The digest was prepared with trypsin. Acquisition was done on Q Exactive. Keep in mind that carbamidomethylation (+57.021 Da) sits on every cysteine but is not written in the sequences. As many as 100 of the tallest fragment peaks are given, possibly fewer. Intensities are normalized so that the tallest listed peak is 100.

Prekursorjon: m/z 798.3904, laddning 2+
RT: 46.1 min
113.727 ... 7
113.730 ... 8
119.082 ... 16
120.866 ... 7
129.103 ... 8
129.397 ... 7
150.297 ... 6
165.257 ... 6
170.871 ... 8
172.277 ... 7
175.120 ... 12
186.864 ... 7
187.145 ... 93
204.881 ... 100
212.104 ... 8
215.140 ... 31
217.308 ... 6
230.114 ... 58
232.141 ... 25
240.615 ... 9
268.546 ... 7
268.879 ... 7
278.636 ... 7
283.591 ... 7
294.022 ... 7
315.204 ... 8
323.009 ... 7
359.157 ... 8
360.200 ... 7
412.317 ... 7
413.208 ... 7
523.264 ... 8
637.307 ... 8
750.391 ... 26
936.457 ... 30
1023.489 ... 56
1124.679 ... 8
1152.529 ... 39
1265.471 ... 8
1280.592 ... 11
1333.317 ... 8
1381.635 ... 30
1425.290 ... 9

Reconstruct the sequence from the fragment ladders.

The precursor at m/z 798.3904 with charge 2+ has a neutral mass of 1594.766 Da.

We read the y series from the C-terminus, starting from water plus a proton (19.018):
y1 175.120: +156.102 = R
y2 232.141: +57.021 = G
y3 360.200: +128.059 = Q
y4 523.264: +163.064 = Y
y5 637.307: +114.043 = N
y6 750.391: +113.084 = L/I
y? 936.457: +186.066 = possibly W, or A + D, or E + G (order not shown)
y? 1023.489: +87.032 = S
y? 1152.529: +129.040 = E
y? 1280.592: +128.063 = Q
y? 1381.635: +101.043 = T
Interval from the last y ion to the full peptide (MH+): 214.14 = possibly L/I + T (order not shown)

So far the sequence reads {214.14}TQES{186.066}LNYQGR, with masses in place of the unread parts. L is written for L/I.

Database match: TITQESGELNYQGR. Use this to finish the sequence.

TI accounts for the 214.14 gap (calc. 214.132).
GE accounts for the 186.066 gap (calc. 186.064).
Peptide mass: 1594.759 Da (calculated).

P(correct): 0.99
Annotated peaks: 175.120 (y1) | 187.145 (a2) | 212.104 (int TQ-H2O) | 215.140 (b2) | 230.114 (int TQ) | 232.141 (y2) | 359.157 (int TQE) | 360.200 (y3) | 523.264 (y4) | 637.307 (y5) | 750.391 (y6) | 936.457 (y8) | 1023.489 (y9) | 1152.529 (y10) | 1280.592 (y11) | 1381.635 (y12)